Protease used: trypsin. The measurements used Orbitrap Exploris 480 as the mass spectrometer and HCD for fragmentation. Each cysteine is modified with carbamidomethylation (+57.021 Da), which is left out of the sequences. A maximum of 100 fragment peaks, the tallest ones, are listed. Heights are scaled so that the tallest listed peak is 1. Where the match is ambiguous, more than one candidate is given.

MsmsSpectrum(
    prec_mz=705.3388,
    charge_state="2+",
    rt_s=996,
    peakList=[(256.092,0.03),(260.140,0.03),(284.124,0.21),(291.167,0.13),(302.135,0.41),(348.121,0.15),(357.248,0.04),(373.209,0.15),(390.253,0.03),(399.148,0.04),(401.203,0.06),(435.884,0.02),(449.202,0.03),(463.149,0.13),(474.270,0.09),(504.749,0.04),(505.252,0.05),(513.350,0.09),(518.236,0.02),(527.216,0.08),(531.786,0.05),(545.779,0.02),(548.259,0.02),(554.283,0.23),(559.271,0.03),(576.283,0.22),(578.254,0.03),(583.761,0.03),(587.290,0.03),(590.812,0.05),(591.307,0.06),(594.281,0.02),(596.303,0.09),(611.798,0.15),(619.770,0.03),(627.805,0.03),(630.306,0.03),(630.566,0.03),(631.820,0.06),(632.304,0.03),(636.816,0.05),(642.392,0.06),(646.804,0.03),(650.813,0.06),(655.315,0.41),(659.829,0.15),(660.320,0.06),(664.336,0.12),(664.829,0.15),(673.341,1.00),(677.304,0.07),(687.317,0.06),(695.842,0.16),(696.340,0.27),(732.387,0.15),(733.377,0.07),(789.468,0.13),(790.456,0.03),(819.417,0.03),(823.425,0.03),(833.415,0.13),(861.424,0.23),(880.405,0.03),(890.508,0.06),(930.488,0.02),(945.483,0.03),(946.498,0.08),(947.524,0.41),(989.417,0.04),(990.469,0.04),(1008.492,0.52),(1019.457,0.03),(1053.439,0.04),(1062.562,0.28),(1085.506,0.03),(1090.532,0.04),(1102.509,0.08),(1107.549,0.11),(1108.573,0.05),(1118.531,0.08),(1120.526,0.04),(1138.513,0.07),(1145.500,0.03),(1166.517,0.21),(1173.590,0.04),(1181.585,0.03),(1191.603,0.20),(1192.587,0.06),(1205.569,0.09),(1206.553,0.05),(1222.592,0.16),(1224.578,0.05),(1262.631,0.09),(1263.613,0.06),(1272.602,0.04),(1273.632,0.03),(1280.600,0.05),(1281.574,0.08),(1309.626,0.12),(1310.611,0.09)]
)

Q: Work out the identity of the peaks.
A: 357.248 (y3 +LPK), 513.350 (y4 +R), 642.392 (y5 +E), 789.468 (y6 +F), 890.508 (y7 +T), 947.524 (y8 +G), 474.270 (y8 2+), 1062.562 (y9 +D), 531.786 (y9 2+), 1191.603 (y10 +E), 596.303 (y10 2+), 1262.631 (y11 +A), 631.820 (y11 2+), 348.121 (b3 +M(+15.99)AE), 463.149 (b4 +D), 1053.439 (b9), 527.216 (b9 2+), 1166.517 (b10 +L), 583.761 (b10 2+), 930.488 (y8-NH3), 1173.590 (y10-H2O), 587.290 (y10-H2O 2+), 284.124 (b3-CH4SO), 399.148 (b4-CH4SO), 1102.509 (b10-CH4SO), 1138.513 (a10), 673.341 (prec-CH4SO 2+), 696.340 (prec-H2O 2+)

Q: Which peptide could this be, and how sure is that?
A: M(+15.99)AEDGTFERLPK - near certain, 99%
Another precursor seems to contribute: VSDVFERPGMSGK, 2+, precursor 704.85. Ions: 291.167 (y3), 302.135 (b3), 401.203 (b4), 576.283 (y6), 732.387 (y7), 833.415 (b7), 861.424 (y8), 1008.492 (y9), 1118.531 (b10), 1222.592 (y11), 1309.626 (y12)